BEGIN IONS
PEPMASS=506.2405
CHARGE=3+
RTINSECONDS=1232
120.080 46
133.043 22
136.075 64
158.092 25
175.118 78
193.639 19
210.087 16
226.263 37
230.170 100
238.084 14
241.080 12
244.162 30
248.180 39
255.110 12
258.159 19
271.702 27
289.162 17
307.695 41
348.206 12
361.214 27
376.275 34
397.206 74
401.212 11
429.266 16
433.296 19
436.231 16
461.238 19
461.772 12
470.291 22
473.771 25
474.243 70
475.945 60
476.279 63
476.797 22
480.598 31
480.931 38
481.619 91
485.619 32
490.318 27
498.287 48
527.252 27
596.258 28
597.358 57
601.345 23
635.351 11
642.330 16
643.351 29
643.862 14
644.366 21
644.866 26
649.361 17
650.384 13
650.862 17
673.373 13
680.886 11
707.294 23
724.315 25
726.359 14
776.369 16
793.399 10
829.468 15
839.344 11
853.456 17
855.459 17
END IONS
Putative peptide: [+229.1629]-REYDQC[+57.0215]FNR
Conf.: 0.90
Modifications: a TMT 6/10/11-plex tag on the N-terminus and carbamidomethylation on C6 | Theoretical neutral mass: 1515.7092 Da | Mass error: -6.2 ppm | Matched intensity: 36% | Backbone bonds with an ion: 8 of 8 | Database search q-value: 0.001 | Source protein: TP53-regulated inhibitor of apoptosis 1 (TRIAP1, O43715) | Taxon: Homo sapiens
Interpreted peaks: Imm-F 120.080, Imm-C(cam) 133.043, Imm-Y 136.075, y(1)-NH3 158.092, y(1) 175.118, b(1)^2 193.639, tag ion 230.170, b(2)^2 258.159, y(2) 289.162, b(4)^2 397.206, y(3) 436.231, b(5)^2 461.238, b(2)-NH3 498.287, y(4) 596.258, a(3) 650.384, y(5)-NH3 707.294, y(5) 724.315, b(4)-NH3 776.369, b(4) 793.399, y(6) 839.344

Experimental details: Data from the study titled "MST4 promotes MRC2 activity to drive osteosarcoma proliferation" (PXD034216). The sample derives from Homo sapiens. The sample: strain: SaOS-2; material: osteosarcoma cells; tmt mix: MST4 overexpression and empty vector control, three replicates each. Proteins were cut into peptides with trypsin. The measurements used Orbitrap Fusion as the mass spectrometer and HCD for fragmentation.